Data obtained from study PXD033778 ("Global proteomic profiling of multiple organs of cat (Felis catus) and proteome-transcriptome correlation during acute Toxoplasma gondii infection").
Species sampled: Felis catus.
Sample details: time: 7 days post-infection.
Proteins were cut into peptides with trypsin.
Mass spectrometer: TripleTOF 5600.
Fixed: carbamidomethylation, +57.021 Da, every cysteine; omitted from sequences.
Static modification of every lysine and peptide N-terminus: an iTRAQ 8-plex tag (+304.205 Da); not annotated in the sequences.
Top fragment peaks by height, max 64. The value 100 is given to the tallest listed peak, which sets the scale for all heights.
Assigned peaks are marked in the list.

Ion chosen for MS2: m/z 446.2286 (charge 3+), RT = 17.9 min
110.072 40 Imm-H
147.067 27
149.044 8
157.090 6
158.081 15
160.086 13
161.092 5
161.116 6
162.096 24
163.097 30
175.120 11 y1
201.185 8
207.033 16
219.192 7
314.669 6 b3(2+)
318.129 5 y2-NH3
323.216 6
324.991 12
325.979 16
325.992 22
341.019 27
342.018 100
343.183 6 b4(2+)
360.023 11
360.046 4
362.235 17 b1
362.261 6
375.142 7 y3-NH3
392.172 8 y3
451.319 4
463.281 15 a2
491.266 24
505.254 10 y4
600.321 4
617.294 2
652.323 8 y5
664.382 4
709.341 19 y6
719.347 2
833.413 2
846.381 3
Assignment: GEHGFIGCR
Estimated probability: 99%
PTMs: only the fixed ones; Molecular formula: C50[13C]7H89N18[15N]O16S; Explained intensity: 27%; Stretches of unproven order: E2-H3, G7-C8